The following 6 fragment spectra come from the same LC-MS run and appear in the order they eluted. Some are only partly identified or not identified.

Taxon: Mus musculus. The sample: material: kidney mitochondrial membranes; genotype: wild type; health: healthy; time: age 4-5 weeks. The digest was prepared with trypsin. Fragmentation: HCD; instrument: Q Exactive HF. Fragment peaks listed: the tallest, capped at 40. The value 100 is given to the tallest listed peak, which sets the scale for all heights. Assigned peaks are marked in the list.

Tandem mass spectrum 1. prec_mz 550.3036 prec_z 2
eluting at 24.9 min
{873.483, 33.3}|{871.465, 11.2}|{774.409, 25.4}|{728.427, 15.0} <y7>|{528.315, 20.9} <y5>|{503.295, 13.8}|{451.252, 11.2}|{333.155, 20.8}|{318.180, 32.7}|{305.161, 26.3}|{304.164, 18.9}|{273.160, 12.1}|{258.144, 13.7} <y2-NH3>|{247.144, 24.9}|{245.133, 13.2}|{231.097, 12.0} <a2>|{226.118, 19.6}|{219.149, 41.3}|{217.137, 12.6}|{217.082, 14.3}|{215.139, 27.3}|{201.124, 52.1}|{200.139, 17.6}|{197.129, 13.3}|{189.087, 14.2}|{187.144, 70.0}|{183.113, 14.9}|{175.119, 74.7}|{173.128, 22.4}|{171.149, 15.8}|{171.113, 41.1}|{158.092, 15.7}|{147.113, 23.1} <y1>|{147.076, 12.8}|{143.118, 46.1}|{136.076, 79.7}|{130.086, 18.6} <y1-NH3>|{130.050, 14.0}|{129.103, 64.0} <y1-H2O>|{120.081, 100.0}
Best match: EEITVGPVQK (confidence 75%); else another sequence or form (confidence 25%)

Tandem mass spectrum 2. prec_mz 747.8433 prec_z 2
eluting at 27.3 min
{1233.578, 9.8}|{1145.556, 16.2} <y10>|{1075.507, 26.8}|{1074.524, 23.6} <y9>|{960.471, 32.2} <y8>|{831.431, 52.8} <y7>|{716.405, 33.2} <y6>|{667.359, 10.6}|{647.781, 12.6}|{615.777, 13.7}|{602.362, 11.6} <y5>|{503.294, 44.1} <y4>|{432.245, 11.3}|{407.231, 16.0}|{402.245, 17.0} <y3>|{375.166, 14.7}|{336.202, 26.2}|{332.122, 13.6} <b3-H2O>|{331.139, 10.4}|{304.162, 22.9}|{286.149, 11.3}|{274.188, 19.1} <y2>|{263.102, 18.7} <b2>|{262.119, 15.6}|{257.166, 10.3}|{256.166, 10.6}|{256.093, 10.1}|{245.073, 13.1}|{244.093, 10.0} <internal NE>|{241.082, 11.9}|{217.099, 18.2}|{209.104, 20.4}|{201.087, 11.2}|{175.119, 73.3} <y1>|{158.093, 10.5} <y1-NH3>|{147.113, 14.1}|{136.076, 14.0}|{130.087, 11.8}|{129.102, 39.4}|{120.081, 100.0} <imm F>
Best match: FN[+0.9840]SANEDNVTQVR (confidence 65%); else FNSAN[+0.9840]EDNVTQVR (confidence 25%)
Same sequence; the site is what is uncertain.

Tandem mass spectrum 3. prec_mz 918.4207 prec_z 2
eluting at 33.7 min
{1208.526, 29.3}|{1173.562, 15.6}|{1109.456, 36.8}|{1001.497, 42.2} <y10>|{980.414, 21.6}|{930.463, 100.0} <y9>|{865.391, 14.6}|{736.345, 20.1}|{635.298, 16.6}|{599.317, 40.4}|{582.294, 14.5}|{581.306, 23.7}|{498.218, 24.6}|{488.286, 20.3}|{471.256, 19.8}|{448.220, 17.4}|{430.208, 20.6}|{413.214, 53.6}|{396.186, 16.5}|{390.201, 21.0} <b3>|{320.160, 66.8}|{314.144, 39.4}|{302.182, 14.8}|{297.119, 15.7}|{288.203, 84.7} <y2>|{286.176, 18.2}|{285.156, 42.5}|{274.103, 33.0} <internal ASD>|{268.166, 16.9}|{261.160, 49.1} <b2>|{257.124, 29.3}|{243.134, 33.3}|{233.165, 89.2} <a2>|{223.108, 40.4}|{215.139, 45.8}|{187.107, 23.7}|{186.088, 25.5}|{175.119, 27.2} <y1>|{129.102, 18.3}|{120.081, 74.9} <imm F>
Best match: FLEASDGDAPGTANSDLR (confidence 90%)

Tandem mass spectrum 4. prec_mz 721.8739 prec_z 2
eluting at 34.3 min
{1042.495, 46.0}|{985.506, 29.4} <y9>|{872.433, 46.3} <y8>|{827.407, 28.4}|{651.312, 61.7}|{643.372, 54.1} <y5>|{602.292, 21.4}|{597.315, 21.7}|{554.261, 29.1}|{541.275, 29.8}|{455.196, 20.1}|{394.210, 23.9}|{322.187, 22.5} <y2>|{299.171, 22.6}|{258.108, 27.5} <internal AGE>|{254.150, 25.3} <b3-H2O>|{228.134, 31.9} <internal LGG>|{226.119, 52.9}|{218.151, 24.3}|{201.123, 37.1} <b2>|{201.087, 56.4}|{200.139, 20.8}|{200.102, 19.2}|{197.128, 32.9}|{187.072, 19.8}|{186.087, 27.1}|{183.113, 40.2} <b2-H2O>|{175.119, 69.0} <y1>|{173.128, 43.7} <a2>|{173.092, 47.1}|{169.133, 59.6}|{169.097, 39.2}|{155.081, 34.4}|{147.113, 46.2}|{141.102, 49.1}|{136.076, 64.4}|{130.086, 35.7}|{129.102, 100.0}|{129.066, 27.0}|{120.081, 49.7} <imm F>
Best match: VTAGELGGN[+0.9840]HLAFR (confidence 85%); else another sequence or form (confidence 15%)

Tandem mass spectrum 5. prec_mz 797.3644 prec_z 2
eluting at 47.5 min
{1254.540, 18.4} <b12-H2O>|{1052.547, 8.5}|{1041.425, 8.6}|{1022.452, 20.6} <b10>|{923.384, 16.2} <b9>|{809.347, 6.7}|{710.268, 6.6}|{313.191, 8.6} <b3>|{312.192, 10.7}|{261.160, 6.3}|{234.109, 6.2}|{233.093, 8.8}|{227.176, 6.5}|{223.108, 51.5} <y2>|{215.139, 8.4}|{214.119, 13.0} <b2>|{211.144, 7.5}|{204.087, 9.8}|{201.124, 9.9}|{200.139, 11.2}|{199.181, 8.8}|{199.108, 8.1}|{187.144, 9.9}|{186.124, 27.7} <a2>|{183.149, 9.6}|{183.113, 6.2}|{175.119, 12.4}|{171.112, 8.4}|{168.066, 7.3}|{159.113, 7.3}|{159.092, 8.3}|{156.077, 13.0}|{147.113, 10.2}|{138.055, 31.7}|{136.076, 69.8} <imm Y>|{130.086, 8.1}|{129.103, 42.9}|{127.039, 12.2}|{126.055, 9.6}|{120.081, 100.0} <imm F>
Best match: NVVGDHADDVYSVFG (confidence 80%); else another sequence or form (confidence 20%)

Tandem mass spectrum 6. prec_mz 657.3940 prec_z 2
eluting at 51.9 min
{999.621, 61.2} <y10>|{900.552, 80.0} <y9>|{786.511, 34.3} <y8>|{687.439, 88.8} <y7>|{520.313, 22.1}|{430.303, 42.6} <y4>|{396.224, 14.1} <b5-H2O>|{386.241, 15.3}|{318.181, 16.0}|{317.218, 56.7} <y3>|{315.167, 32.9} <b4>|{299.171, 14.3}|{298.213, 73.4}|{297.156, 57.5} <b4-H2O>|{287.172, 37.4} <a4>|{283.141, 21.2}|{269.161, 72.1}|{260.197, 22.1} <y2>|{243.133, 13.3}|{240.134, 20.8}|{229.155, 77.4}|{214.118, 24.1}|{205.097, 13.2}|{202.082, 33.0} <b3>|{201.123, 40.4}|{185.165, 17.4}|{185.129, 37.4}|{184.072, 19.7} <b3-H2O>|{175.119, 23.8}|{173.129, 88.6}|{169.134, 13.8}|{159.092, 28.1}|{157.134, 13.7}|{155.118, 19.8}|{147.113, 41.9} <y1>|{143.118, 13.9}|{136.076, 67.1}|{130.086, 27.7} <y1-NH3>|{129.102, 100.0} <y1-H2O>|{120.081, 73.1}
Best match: GGSIVNVGSIIGLK (confidence 99%)